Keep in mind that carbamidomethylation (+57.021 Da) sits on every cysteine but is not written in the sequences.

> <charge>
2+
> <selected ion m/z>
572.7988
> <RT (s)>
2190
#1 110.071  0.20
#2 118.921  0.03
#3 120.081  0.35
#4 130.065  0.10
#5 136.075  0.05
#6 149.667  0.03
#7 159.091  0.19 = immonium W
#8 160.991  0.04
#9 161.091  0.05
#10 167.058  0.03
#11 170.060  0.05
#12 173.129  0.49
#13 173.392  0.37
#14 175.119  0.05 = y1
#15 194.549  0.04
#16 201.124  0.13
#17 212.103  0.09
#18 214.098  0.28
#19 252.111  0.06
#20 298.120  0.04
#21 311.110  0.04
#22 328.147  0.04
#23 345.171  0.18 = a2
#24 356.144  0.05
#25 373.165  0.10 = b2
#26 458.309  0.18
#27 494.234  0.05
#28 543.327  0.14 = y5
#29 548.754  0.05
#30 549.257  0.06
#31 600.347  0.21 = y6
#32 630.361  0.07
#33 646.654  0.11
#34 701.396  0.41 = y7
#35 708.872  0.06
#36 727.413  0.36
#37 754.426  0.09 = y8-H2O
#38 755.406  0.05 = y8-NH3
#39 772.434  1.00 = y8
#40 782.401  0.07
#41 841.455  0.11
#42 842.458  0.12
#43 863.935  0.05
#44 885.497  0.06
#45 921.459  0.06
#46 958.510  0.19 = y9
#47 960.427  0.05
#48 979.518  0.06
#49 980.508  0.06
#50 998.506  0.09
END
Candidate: WWATGPLASR
Certainty: 0.99
Modifications: none
Calculated monoisotopic mass: 1143.5825 Da
Precursor mass error: +0.5 ppm
Bond coverage: 6 of 9
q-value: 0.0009
Source protein: Uncharacterized protein (FEAC_12530, A0A0D8FVE6)
Organism: Ferrimicrobium acidiphilum
Neutral mass: 1143.583 Da
Order not shown by the fragments: P6-S9

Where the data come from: Sample source (organism): Ferrimicrobium acidiphilum DSM 19497. Experimental condition: run type: fraction series; strain: DSM 19497; material: cells; fraction: basic reverse phase fraction 03. The protease here was trypsin. Instrument: Orbitrap Fusion, HCD.